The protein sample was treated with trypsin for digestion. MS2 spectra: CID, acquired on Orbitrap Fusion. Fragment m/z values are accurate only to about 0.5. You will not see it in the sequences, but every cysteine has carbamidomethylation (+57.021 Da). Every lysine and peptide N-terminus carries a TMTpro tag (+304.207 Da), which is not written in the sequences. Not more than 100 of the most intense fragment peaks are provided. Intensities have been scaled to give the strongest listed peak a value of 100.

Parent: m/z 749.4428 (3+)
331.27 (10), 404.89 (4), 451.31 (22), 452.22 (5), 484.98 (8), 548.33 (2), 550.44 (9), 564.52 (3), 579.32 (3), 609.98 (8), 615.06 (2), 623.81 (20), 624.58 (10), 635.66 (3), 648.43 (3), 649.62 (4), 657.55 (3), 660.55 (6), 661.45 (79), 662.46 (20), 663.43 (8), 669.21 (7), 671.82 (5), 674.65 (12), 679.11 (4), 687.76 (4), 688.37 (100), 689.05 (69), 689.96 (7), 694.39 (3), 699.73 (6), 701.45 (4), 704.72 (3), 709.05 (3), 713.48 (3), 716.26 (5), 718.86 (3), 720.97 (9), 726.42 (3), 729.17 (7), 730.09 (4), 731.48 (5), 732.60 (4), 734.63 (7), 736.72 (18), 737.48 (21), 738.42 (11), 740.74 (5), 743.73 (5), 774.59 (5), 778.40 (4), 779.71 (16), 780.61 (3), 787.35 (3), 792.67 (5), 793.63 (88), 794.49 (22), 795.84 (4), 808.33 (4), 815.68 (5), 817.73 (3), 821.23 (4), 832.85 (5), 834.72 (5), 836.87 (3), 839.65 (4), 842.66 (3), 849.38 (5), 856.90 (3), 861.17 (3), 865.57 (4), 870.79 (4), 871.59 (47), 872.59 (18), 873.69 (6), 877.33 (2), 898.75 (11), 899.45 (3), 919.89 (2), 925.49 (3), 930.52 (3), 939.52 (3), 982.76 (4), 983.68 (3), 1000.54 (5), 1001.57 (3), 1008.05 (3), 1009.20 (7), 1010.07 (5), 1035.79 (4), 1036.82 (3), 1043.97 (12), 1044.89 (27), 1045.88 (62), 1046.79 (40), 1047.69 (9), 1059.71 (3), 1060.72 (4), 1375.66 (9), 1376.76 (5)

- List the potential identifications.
  KACMFEPLPIK
Assignment confidence: confident, 99%

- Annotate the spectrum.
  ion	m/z
y_1	451.31
y_3	661.45
y_3++	331.27
y_4	774.59
y_5	871.59
y_6	1000.54
b_1	737.48
b_4++	550.44
b_5++	623.81
b_6	1375.66
b_6++	688.37
b_7++	736.72
b_8++	793.63
b_10++	898.75
y_1 isotope	452.22
y_3 isotope	662.46
b_1 isotope	738.42
y_5 isotope	872.59
y_6 isotope	1001.57
b_6 isotope	1376.76

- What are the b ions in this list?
  b1, b4, b5, b6, b7, b8 and b10.

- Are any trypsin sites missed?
  Cleavage did not occur after K1; the total is 1.

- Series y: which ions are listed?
  y1, y3, y4, y5 and y6.

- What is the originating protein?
  A-kinase anchor protein 9 (AKAP9, Q99996), residues 2763 to 2773.